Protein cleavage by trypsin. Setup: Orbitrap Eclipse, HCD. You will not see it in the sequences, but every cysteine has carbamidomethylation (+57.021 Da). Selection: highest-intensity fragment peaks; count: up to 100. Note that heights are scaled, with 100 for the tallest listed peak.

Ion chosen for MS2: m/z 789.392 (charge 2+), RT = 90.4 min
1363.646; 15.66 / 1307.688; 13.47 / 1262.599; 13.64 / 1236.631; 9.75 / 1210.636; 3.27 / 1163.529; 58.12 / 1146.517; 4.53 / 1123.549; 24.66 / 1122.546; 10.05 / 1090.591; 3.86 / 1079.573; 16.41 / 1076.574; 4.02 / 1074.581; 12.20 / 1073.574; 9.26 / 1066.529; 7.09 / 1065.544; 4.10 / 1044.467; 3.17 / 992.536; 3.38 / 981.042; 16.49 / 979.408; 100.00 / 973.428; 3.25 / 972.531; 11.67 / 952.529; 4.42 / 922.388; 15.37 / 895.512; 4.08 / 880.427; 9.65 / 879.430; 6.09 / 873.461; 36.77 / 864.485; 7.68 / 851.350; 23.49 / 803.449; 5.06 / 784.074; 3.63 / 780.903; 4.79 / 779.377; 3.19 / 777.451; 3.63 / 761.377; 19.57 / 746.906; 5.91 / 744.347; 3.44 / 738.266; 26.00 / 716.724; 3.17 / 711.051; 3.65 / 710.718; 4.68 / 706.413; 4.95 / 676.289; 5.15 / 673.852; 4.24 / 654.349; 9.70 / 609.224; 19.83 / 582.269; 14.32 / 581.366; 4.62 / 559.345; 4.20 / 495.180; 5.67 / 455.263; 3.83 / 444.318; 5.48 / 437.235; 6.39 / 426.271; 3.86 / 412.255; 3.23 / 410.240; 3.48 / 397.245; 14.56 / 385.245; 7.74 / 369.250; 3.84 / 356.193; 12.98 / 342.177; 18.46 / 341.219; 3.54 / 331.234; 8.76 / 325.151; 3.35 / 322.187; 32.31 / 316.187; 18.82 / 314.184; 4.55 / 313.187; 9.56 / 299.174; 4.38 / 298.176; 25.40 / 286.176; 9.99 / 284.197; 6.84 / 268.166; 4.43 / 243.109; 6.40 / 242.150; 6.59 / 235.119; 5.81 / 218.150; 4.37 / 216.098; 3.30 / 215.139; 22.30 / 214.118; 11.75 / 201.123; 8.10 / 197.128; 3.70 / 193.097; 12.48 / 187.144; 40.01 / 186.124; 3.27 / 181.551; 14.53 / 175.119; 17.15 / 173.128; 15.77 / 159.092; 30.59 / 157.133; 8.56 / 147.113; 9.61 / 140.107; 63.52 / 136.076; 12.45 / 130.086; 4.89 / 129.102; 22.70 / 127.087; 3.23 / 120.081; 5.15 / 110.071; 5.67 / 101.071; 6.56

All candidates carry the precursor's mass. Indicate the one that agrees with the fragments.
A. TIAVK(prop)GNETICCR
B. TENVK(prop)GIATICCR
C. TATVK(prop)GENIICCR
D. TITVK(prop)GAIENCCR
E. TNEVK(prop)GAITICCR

D. How many b and y ions does each candidate match? 6 for A, 2 for B, 2 for C, 13 for D and 3 for E.

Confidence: high, 90%
Explained peaks:
175.119 → y1
495.180 → y3
609.224 → y4
738.266 → y5
851.350 → y6
922.388 → y7
979.408 → y8
1163.529 → y9
582.269 → y9^2
1262.599 → y10
1363.646 → y11
215.139 → b2
316.187 → b3
197.128 → b2-H2O
298.176 → b3-H2O
397.245 → b4-H2O
581.366 → b5-H2O
952.529 → b9-NH3
187.144 → a2
242.150 → GAI internal
313.187 → K(prop)GA internal
341.219 → VK(prop)G internal
385.245 → TVK(prop) internal
412.255 → VK(prop)GA internal
426.271 → K(prop)GAI internal